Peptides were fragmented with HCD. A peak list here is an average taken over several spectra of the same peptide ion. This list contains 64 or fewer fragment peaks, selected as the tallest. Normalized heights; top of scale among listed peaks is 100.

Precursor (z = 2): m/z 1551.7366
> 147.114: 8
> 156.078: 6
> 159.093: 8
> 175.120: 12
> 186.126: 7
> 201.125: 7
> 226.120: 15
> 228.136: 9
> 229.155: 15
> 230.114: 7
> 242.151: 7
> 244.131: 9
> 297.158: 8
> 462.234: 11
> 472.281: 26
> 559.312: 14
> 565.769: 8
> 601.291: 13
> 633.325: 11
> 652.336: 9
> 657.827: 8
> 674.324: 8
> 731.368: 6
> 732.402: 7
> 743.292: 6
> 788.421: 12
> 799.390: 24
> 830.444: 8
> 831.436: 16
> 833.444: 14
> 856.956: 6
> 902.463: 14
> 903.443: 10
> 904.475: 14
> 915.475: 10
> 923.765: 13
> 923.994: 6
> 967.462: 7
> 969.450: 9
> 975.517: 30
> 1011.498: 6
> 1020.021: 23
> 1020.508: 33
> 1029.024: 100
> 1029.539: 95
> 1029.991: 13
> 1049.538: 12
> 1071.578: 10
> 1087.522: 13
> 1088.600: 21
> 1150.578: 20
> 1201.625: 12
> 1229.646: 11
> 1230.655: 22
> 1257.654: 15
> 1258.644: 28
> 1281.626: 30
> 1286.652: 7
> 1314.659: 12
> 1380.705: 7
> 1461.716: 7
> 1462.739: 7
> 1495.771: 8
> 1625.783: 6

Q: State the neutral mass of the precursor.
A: Result 3101.459 Da; calc: (m/z − 1.00728) × 2.

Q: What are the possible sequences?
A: APGRYELQGDNIFM(+15.99)NVMTFNTQSPVEK (fairly confident); else APGRYELQGDNIFMNVM(+15.99)TFNTQSPVEK (doubtful)
These differ only in where the modification sits.

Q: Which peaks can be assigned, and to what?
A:
- 1281.63: y11
- 472.28: y4
- 1150.58: y10
- 226.12: b3
- 559.31: y5
- 902.46: y8
- 1087.52: b10
- 1314.66: b12
- 788.42: y7
- 1049.54: y9
- 915.48: b8
- 674.32: b6
- 147.11: y1
- 1286.65: a12
- 1461.72: b13
- 1380.71: y12
- 1462.74: b13 13C
- 731.37: b13(2+)

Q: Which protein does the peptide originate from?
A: N-acetylneuraminate anomerase NanQ (nanQ, P45424), residues 34 to 60.

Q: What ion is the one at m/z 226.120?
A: m/z 226.120 corresponds to b3, i.e. the first 3 residues (APG), charge 1+.

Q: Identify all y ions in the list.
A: y1, y4, y5, y7, y8, y9, y10, y11 and y12.

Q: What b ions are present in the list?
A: b3, b6, b8, b10, b12 and b13.